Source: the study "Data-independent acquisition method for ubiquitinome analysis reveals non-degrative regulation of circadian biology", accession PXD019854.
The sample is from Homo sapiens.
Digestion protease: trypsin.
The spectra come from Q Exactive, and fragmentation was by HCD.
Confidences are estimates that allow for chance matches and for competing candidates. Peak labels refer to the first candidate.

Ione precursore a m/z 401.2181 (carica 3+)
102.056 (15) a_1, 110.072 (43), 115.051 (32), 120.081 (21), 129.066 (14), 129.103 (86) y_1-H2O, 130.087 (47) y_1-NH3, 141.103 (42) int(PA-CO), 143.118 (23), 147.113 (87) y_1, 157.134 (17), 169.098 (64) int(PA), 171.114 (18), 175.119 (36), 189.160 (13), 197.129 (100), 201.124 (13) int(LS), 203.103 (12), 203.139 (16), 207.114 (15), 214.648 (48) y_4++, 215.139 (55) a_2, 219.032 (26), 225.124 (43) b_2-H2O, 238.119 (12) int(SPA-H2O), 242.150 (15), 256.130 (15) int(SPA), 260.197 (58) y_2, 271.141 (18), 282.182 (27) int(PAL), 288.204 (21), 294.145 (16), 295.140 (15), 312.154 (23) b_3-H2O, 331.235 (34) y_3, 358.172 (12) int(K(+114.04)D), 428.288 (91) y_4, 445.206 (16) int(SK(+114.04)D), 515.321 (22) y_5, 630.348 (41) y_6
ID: ELSK(+114.04)DSPALK
How sure: high, 99%
Alternative assignments: none
Modifications: a diglycine remnant of ubiquitin on K4 | Chemical formula: C51H88N14O19 | Share of listed intensity explained: 64% | Protein: Protein SERAC1 (SERAC1, Q96JX3) | Location: 558-567 | Protein's organism: Homo sapiens | Measured neutral mass: 1200.632 Da